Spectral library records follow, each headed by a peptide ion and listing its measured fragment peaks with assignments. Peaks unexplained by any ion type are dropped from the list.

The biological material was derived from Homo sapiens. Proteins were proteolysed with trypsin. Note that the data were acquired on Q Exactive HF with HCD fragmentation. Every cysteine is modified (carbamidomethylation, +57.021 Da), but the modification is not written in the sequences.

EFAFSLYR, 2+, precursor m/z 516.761
120.08 100 [imm(F)]
538.30 96 [y4]
756.40 70 [y6]
685.37 59 [y5]
249.12 58 [a2]
175.12 34 [y1]
451.27 22 [y3]
191.12 17 [FA-CO internal]
338.18 16 [y2]
321.16 14 [y2-NH3]
277.12 12 [b2]
259.11 11 [b2-H2O]
330.14 9 [b3-H2O]
219.11 6 [FA internal]
136.08 6 [imm(Y)]
158.09 6 [y1-NH3]
235.11 5 [FS internal]
207.11 4 [FS-CO internal]
667.36 4 [y5-H2O]
903.47 4 [y7]
306.14 4 [AFS internal]
288.13 3 [AFS-H2O internal]
738.40 3 [y6-H2O]
520.29 3 [y4-H2O]
434.24 2 [y3-NH3]
217.10 2 [FS-H2O internal]
348.16 2 [b3]
201.12 2 [SL internal]
277.15 2 [LY internal]
739.38 2 [y6-NH3]
173.13 2 [SL-CO internal]
How sure: near certain

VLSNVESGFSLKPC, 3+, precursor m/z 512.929
120.08 100 [imm(F)]
276.10 100 [y2]
185.17 29 [a2]
604.31 27 [y5]
404.20 24 [y3]
202.08 24 [SN internal]
213.16 14 [b2]
517.28 13 [y4]
179.05 13 [y1]
301.15 12 [SNV internal]
414.23 11 [b4]
242.19 8 [LK internal]
173.13 8 [LS-CO internal]
292.13 6 [SGF internal]
201.12 6 [LS internal]
315.17 6 [LSN internal]
751.37 6 [y6]
186.12 6 [NV-CO internal]
226.15 5 [KP internal]
895.44 4 [y8]
329.22 4 [SLK internal]
396.22 4 [b4-H2O]
379.16 4 [SGFS internal]
145.06 4 [SG internal]
214.12 3 [NV internal]
1006.47 3 [y9-H2O]
786.39 3 [b8]
How sure: near certain